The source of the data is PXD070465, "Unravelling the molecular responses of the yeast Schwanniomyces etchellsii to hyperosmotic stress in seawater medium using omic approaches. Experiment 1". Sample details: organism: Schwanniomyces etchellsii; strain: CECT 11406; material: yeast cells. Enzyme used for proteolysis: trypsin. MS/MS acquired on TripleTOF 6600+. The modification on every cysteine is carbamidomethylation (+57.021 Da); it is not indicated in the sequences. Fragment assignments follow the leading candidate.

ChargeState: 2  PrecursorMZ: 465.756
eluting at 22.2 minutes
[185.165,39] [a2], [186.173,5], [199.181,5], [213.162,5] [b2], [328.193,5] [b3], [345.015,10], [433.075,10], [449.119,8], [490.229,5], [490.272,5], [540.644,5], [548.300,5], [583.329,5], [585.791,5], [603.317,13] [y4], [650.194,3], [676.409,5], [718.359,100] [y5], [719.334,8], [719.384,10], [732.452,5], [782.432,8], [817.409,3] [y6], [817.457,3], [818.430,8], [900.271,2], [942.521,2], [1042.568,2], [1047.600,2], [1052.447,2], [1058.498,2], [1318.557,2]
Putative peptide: LVDIWER
Posterior probability: 65%